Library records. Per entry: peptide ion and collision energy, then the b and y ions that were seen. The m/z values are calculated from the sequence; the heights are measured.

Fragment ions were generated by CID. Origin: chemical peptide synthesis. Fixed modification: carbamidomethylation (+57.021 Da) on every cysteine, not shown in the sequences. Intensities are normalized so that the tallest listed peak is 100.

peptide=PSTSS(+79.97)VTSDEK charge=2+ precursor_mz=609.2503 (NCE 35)
mz[185.092]=3 b2
mz[276.155]=16 y2
mz[286.140]=3 b3
mz[339.669]=6 y6++
mz[373.172]=4 b4
mz[391.182]=3 y3
mz[423.168]=2 y7++
mz[478.214]=8 y4
mz[517.208]=2 y9++
mz[540.170]=1 b5
mz[560.724]=100 y10++
mz[579.262]=22 y5
mz[678.330]=6 y6
mz[740.286]=1 b7
mz[827.318]=3 b8
mz[845.329]=4 y7
mz[932.361]=3 y8
mz[942.345]=13 b9
mz[1033.409]=4 y9
mz[1071.388]=3 b10
mz[1120.441]=2 y10

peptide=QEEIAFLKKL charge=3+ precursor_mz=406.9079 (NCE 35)
mz[324.726]=23 y5++
mz[360.244]=100 y6++
mz[388.292]=5 y3
mz[416.786]=45 y7++
mz[481.308]=55 y8++
mz[501.376]=9 y4
mz[544.311]=32 b9++
mz[545.829]=14 y9++
mz[648.444]=5 y5

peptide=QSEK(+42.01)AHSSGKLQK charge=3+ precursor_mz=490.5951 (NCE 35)
mz[147.113]=8 y1
mz[216.098]=7 b2
mz[258.127]=3 b4++
mz[275.171]=4 y2
mz[287.190]=3 y5++
mz[293.645]=1 b5++
mz[330.706]=7 y6++
mz[345.140]=21 b3
mz[362.175]=8 b6++
mz[374.222]=41 y7++
mz[388.255]=8 y3
mz[405.691]=11 b7++
mz[442.751]=76 y8++
mz[449.207]=9 b8++
mz[477.717]=3 b9++
mz[515.246]=4 b4
mz[541.765]=3 b10++
mz[563.322]=93 y10++
mz[573.372]=14 y5
mz[586.283]=8 b5
mz[598.307]=8 b11++
mz[627.844]=97 y11++
mz[660.404]=15 y6
mz[662.336]=100 b12++
mz[671.360]=81 y12++
mz[747.436]=27 y7
mz[955.532]=1 y9

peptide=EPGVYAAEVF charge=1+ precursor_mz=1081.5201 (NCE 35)
mz[546.256]=2 b5
mz[617.293]=2 b6
mz[688.330]=13 b7
mz[699.335]=3 y6
mz[798.403]=2 y7
mz[817.373]=29 b8
mz[855.425]=1 y8
mz[916.441]=100 b9
mz[952.477]=1 y9

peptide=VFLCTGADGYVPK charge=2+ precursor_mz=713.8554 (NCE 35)
mz[244.166]=49 y2
mz[247.144]=22 b2
mz[343.234]=19 y3
mz[360.228]=15 b3
mz[403.706]=3 y8++
mz[506.297]=4 y4
mz[520.259]=11 b4
mz[534.245]=12 y10++
mz[563.319]=18 y5
mz[590.787]=73 y11++
mz[621.307]=9 b5
mz[664.321]=8 y12++
mz[678.328]=24 b6
mz[749.383]=20 y7
mz[806.404]=52 y8
mz[864.392]=11 b8
mz[907.452]=60 y9
mz[921.413]=3 b9
mz[1067.483]=64 y10
mz[1084.477]=25 b10
mz[1180.567]=39 y11
mz[1183.545]=100 b11
mz[1280.598]=3 b12

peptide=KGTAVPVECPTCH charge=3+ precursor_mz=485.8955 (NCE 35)
mz[156.077]=4 y1
mz[257.608]=18 y4++
mz[277.668]=18 b6++
mz[316.107]=2 y2
mz[327.203]=11 b7++
mz[337.623]=38 y5++
mz[358.208]=2 b4
mz[391.724]=40 b8++
mz[402.144]=23 y6++
mz[417.155]=3 y3
mz[451.678]=2 y7++
mz[457.277]=43 b5
mz[471.739]=100 b9++
mz[500.205]=18 y8++
mz[514.208]=86 y4
mz[520.266]=1 b10++
mz[554.330]=5 b6
mz[570.790]=1 b11++
mz[585.258]=2 y10++
mz[635.781]=1 y11++
mz[650.805]=5 b12++
mz[653.398]=29 b7
mz[664.292]=6 y12++
mz[674.238]=32 y5
mz[782.441]=27 b8
mz[803.281]=12 y6
mz[942.471]=8 b9

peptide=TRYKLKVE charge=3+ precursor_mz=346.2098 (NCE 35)
mz[129.582]=25 b2++
mz[148.060]=21 y1
mz[211.113]=1 b3++
mz[244.658]=18 y4++
mz[247.129]=9 y2
mz[258.156]=19 b2
mz[275.161]=9 b4++
mz[308.705]=4 y5++
mz[331.703]=100 b5++
mz[375.224]=19 y3
mz[390.237]=7 y6++
mz[395.750]=34 b6++
mz[421.219]=16 b3
mz[445.285]=34 b7++
mz[468.287]=6 y7++
mz[488.308]=42 y4
mz[549.314]=18 b4
mz[616.403]=2 y5
mz[662.398]=3 b5